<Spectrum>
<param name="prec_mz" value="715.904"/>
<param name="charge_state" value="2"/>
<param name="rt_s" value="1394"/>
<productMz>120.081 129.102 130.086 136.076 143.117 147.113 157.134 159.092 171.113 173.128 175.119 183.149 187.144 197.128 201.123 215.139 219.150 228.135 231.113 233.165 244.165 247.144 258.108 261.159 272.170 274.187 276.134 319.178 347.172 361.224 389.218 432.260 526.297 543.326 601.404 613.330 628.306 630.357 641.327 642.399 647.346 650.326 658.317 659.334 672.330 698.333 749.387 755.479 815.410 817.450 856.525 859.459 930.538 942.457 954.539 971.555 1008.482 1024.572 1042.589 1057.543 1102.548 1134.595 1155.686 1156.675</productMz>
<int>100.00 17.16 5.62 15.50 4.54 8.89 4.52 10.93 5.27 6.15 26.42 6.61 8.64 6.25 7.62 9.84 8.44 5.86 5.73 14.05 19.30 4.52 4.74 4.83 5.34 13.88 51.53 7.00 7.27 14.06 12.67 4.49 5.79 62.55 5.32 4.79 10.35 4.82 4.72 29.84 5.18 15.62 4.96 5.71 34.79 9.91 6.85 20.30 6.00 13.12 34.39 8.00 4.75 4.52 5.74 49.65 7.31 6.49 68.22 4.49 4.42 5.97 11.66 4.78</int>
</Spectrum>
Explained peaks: y1 (175.119); y5 (543.326); y6 (642.399); y7 (755.479); y8 (856.525); y9 (971.555); y10 (1042.589); b3 (276.134); b4 (389.218); y5-NH3 (526.297); y10-H2O (1024.572); b7-H2O (658.317); a4 (361.224); int VA-CO (143.117); int VA (171.113); int TL-CO (187.144); int VP (197.128); int TL (215.139); int FI-CO (233.165); int FI (261.159); F immonium (120.081)
Putative IDs:
* AGFIADTLVPVATR (confidence 99%)
Chemical formula: C65H107N17O19 | Explained intensity: 60% | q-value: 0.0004 | Stretches of unproven order: A1-F3, P10-T13

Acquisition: Digestion protease: trypsin. Peptides were fragmented with HCD and the spectra were recorded on Q Exactive HF.